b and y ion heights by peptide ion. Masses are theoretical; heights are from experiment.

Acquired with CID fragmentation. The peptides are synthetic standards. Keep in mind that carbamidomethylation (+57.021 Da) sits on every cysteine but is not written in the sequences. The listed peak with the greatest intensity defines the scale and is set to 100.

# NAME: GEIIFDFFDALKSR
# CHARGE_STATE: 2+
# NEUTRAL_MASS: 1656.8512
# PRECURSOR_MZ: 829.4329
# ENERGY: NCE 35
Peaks
1245.626 : 100.0 y10
1098.558 : 85.0 y9
983.531 : 79.0 y8
679.859 : 74.0 y11++
623.317 : 60.0 y10++
736.401 : 60.0 y12++
574.367 : 57.0 y5
689.394 : 38.0 y6
836.462 : 32.0 y7
300.155 : 23.0 b3
1358.710 : 18.0 y11
390.246 : 14.0 y3
675.335 : 13.0 b6
413.239 : 12.0 b4
503.330 : 12.0 y4
1084.499 : 10.0 b9
492.269 : 8.0 y8++
560.308 : 8.0 b5
969.472 : 8.0 b8
1155.536 : 8.0 b10
1268.620 : 8.0 b11
262.151 : 7.0 y2
549.783 : 7.0 y9++
742.377 : 6.0 b13++
698.861 : 4.0 b12++
1483.747 : 3.0 b13
418.735 : 2.0 y7++
800.922 : 2.0 y13++
1396.715 : 2.0 b12
1471.794 : 2.0 y12

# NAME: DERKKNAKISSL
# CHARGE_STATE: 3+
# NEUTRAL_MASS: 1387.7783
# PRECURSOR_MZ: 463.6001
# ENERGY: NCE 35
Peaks
629.349 : 100.0 b11++
419.250 : 80.6 y4
329.188 : 38.7 b5++
529.273 : 32.2 b4
585.833 : 32.2 b10++
542.317 : 22.6 b9++
732.425 : 19.4 y7
430.764 : 16.1 y8++
572.862 : 16.1 y10++
618.382 : 12.9 y6
219.134 : 9.7 y2
386.209 : 9.7 b6++
421.728 : 9.7 b7++
547.345 : 9.7 y5
366.716 : 6.5 y7++
485.775 : 6.5 b8++
201.093 : 3.2 b3++
401.178 : 3.2 b3
657.368 : 3.2 b5

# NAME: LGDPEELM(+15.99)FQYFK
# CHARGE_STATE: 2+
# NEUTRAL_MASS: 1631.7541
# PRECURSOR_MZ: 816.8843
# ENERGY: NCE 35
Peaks
674.318 : 100.0 y10++
992.491 : 21.0 y7
731.832 : 20.0 y11++
879.407 : 19.0 y6
732.372 : 18.0 y5
754.362 : 16.0 b7
457.245 : 13.0 y3
641.278 : 13.0 b6
760.342 : 13.0 y12++
1121.534 : 12.0 y8
1176.524 : 12.0 b10
1347.629 : 11.0 y10
1486.656 : 9.0 b12
585.303 : 7.0 y4
901.397 : 7.0 b8
1048.466 : 6.0 b9
1339.588 : 6.0 b11
294.181 : 5.0 y2
286.140 : 3.0 b3
440.207 : 3.0 y6++
512.235 : 3.0 b5
496.749 : 2.0 y7++
561.270 : 2.0 y8++
625.792 : 2.0 y9++
1250.576 : 2.0 y9
383.193 : 1.0 b4

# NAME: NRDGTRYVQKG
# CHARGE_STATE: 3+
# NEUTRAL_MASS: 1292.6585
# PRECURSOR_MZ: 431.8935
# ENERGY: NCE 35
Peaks
545.773 : 100.0 b9++
481.744 : 43.0 b8++
426.240 : 24.0 y7++
386.178 : 23.0 b3
454.751 : 22.0 y8++
350.678 : 14.0 b6++
609.821 : 7.0 b10++
204.134 : 5.0 y2
222.104 : 3.0 b4++
512.265 : 3.0 y9++
271.151 : 2.0 b2
544.247 : 2.0 b5
594.325 : 2.0 y5

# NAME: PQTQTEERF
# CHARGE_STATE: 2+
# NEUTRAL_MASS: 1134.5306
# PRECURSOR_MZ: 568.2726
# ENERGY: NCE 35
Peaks
910.427 : 100.0 y7
485.733 : 48.0 b8++
226.119 : 44.0 b2
451.230 : 42.0 y3
681.320 : 24.0 y5
809.379 : 20.0 y6
327.166 : 18.0 b3
455.225 : 14.0 b4
556.273 : 14.0 b5
322.187 : 8.0 y2
970.459 : 8.0 b8
519.746 : 6.0 y8++
1038.485 : 6.0 y8
580.273 : 4.0 y4
814.358 : 4.0 b7

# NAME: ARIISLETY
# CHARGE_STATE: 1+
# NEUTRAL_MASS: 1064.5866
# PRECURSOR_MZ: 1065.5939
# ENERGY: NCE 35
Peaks
783.472 : 100.0 b7
884.520 : 26.3 b8
654.430 : 17.1 b6
541.346 : 7.9 b5
454.314 : 6.6 b4
838.456 : 2.6 y7
994.557 : 2.6 y8
341.230 : 1.3 b3

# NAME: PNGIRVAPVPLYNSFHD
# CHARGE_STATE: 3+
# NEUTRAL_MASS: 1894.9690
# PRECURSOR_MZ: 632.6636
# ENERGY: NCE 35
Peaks
496.727 : 100.0 y8++
904.536 : 76.0 b9
992.447 : 48.0 y8
403.238 : 33.0 b8++
782.310 : 31.0 y6
452.772 : 30.0 b9++
557.840 : 23.0 b11++
619.247 : 18.0 y5
501.298 : 17.0 b10++
842.944 : 17.0 y15++
708.415 : 16.0 b7
881.973 : 10.0 b16++
899.965 : 10.0 y16++
354.711 : 8.0 b7++
895.394 : 8.0 y7
505.204 : 6.0 y4
739.909 : 6.0 b14++
418.172 : 5.0 y3
546.261 : 5.0 y9++
696.393 : 5.0 b13++
757.891 : 5.0 y13++
813.444 : 5.0 b15++
271.104 : 4.0 y2
319.193 : 3.0 b6++
391.659 : 3.0 y6++
538.310 : 3.0 b5
805.468 : 3.0 b8
814.433 : 3.0 y14++
212.103 : 2.0 b2
639.372 : 2.0 b12++
679.841 : 2.0 y12++
1114.673 : 2.0 b11
1188.568 : 2.0 y10
269.124 : 1.0 b3
310.127 : 1.0 y5++
382.208 : 1.0 b4
637.378 : 1.0 b6

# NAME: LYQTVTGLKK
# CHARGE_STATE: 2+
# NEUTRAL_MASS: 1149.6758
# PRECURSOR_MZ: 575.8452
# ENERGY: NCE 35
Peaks
746.477 : 100.0 y7
874.536 : 94.0 y8
519.303 : 65.0 y9++
546.361 : 56.0 y5
437.771 : 32.0 y8++
645.429 : 32.0 y6
277.155 : 25.0 b2
445.313 : 22.0 y4
405.213 : 12.0 b3
275.208 : 10.0 y2
506.261 : 8.0 b4
876.483 : 7.0 b8
1037.599 : 5.0 y9
502.792 : 4.0 b9++
605.329 : 4.0 b5
1004.578 : 4.0 b9
388.292 : 3.0 y3
706.377 : 3.0 b6
763.398 : 3.0 b7
373.742 : 2.0 y7++

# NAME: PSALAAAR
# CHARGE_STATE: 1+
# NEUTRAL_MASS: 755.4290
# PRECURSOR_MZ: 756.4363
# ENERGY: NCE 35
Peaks
256.129 : 100.0 b3
582.325 : 46.7 b7
511.287 : 43.3 b6
440.250 : 23.3 b5
572.352 : 23.3 y6
369.213 : 20.0 b4
501.314 : 20.0 y5
246.156 : 3.3 y2
317.193 : 3.3 y3
388.230 : 3.3 y4
659.383 : 3.3 y7

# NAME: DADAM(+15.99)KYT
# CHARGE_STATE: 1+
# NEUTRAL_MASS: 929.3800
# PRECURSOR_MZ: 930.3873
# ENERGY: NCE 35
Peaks
811.329 : 100.0 b7
520.171 : 28.0 b5
648.266 : 20.0 b6
815.360 : 17.0 y7
629.296 : 15.0 y5
411.224 : 11.0 y3
558.259 : 5.0 y4
744.323 : 5.0 y6
373.135 : 3.0 b4
302.098 : 2.0 b3

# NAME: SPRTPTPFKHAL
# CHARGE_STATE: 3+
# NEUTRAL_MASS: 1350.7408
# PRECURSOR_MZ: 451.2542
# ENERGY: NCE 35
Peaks
356.711 : 100.0 y6++
712.414 : 63.0 y6
442.241 : 40.0 b4
640.341 : 39.0 b6
610.830 : 36.0 b11++
320.674 : 27.0 b6++
584.335 : 25.0 y10++
442.735 : 18.0 b8++
615.361 : 12.0 y5
270.150 : 9.0 b5++
340.198 : 8.0 y3
575.312 : 8.0 b10++
203.139 : 7.0 y2
468.293 : 6.0 y4
132.102 : 4.0 y1
369.201 : 4.0 b7++
185.092 : 3.0 b2
341.193 : 3.0 b3
171.100 : 2.0 b3++
234.650 : 2.0 y4++
632.862 : 2.0 y11++
506.782 : 1.0 b9++
539.294 : 1.0 b5
813.462 : 1.0 y7
1012.557 : 1.0 b9

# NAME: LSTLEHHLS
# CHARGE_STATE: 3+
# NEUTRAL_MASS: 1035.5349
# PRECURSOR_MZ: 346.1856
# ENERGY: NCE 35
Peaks
462.233 : 100.0 y8++
418.717 : 44.0 y7++
409.711 : 11.0 b7++
201.123 : 6.0 b2
466.253 : 3.0 b8++
368.193 : 2.0 y6++
219.134 : 1.0 y2
493.252 : 1.0 y4
622.294 : 1.0 y5

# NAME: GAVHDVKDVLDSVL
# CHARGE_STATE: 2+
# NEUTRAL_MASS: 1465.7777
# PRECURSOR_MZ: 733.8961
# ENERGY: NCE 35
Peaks
668.349 : 100.0 b13++
618.815 : 23.0 b12++
645.382 : 14.0 y6
575.299 : 12.0 b11++
579.289 : 12.0 b6
921.479 : 11.0 b9
1034.563 : 11.0 b10
620.333 : 7.0 y11++
1149.590 : 7.0 b11
822.410 : 6.0 b8
480.220 : 4.0 b5
517.785 : 4.0 b10++
669.867 : 4.0 y12++
707.383 : 4.0 b7
987.572 : 4.0 y9
1102.599 : 4.0 y10
461.243 : 3.0 b9++
546.313 : 3.0 y5
888.504 : 3.0 y8
365.193 : 2.0 b4
705.385 : 2.0 y13++
1236.622 : 2.0 b12
1239.658 : 2.0 y11
551.803 : 1.0 y10++

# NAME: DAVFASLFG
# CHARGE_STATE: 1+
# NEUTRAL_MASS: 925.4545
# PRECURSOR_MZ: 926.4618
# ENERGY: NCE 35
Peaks
851.430 : 100.0 b8
704.361 : 34.0 b7
641.329 : 6.0 y6
591.277 : 5.0 b6
504.245 : 4.0 b5
494.261 : 1.0 y5